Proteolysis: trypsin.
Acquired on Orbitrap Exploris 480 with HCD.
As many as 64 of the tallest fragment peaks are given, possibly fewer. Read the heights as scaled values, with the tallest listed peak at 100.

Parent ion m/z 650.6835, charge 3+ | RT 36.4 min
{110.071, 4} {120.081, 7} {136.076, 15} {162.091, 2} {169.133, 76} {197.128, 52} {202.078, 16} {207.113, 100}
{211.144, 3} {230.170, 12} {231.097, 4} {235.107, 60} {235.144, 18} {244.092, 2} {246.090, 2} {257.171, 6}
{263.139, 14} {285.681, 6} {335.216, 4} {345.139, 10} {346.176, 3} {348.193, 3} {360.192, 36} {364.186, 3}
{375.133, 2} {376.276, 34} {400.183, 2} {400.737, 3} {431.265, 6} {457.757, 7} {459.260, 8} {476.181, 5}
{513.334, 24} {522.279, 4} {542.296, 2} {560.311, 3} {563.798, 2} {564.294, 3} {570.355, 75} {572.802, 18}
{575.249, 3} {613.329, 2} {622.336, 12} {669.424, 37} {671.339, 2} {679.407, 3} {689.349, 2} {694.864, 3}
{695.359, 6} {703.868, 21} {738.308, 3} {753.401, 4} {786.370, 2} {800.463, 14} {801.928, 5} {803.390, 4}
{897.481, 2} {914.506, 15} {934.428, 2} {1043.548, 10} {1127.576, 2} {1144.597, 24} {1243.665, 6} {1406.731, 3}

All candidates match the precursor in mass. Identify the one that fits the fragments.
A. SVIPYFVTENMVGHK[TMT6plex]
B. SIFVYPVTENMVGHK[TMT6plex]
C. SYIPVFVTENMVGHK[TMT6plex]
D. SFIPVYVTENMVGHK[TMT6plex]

Option D, SFIPVYVTENMVGHK[TMT6plex]. b and y ions matched in the spectrum: 18 for A, 19 for B, 19 for C and 23 for D.

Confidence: 0.99
What each peak is: 207.11: a2 | 169.13: internal PV-CO | 570.36: y3 | 235.11: b2 | 197.13: internal PV | 669.42: y4 | 360.19: internal PVY | 376.28: y1 | 1144.60: y8 | 513.33: y2 | 703.87: y10(2+) | 235.14: internal VY-CO | 572.80: y8(2+) | 136.08: imm(Y) | 914.51: y6 | 800.46: y5 | 263.14: internal VY | 230.17: whole tag | 622.34: y9(2+) | 1043.55: y7 | 345.14: internal TEN | 459.26: internal PVYV | 120.08: imm(F) | 457.76: y6(2+) | 285.68: y3(2+) | 257.17: y2(2+) | 1243.67: y9 | 695.36: y10-NH3(2+) | 801.93: y12(2+) | 476.18: internal TENM | 335.22: y4(2+) | 231.10: internal TE | 753.40: y11(2+) | 522.28: y7(2+) | 110.07: imm(H) | 400.74: y5(2+) | 1406.73: y10 | 694.86: y10-H2O(2+) | 364.19: internal YVT | 560.31: internal PVYVT | 346.18: internal YVT-H2O | 211.14: internal IP | 564.29: y8-NH3(2+) | 348.19: b3 | 244.09: internal EN | 246.09: internal NM | 375.13: internal ENM | 689.35: internal PVYVTE | 1127.58: y8-NH3 | 563.80: y8-H2O(2+) | 897.48: y6-NH3 | 613.33: y9-H2O(2+)